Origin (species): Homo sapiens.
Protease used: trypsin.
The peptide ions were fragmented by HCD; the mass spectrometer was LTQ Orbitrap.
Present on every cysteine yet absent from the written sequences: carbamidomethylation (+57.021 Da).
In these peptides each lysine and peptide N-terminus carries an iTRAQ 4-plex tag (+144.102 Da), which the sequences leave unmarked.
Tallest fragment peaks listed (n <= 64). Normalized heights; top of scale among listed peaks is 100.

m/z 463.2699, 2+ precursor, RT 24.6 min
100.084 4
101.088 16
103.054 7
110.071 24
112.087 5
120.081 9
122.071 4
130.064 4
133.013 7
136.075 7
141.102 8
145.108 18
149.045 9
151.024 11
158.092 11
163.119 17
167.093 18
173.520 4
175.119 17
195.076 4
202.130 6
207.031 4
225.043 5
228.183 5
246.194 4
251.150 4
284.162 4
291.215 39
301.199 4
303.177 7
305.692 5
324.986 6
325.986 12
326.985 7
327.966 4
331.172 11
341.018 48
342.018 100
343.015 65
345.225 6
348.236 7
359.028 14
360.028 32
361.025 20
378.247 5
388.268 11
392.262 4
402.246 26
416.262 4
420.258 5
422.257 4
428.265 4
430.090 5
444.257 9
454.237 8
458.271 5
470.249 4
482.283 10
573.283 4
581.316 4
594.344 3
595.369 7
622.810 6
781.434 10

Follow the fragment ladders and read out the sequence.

The precursor's neutral mass is 924.525 Da, given m/z 463.2699 and charge 2+.

y ladder as read from the C-terminus, with water plus a proton (19.018) as the base:
y1 175.119: +156.101 = R
y3 345.225: +170.106 = a mass that would fit A + V, or G + L/I
y4 482.283: +137.058 = H
y5 595.369: +113.086 = L/I
From the final y ion to the full peptide (MH+): 330.16 = a mass that would fit W, or A + D, or E + G, after taking off the terminal +144.10

Starting from a proton (1.007), the b series reads from the N-terminus:
b1 202.130: +201.123 = G with the terminal +144.10
b2 331.172: +129.042 = E
b3 444.257: +113.085 = L/I
b4 581.316: +137.059 = H
Interval from the last b ion to the full peptide (MH+ less H2O): 326.21 = a gap of unknown composition

What the steps support is GELH[170.106 Da]R; they leave the rest open. L = Leu or Ile.

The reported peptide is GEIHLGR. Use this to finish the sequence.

- LG: calculated 170.106, observed 170.106
Total: 924.526 Da calculated, 924.525 Da from the precursor.

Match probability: 0.95
Fragment annotation: [(110.07, "imm. H"), (112.09, "imm. R-NH3"), (145.11, "cleaved tag"), (158.09, "y1-NH3"), (175.12, "y1"), (202.13, "b1"), (303.18, "a2"), (331.17, "b2"), (345.23, "y3"), (416.26, "a3"), (444.26, "b3"), (482.28, "y4"), (581.32, "b4"), (595.37, "y5")]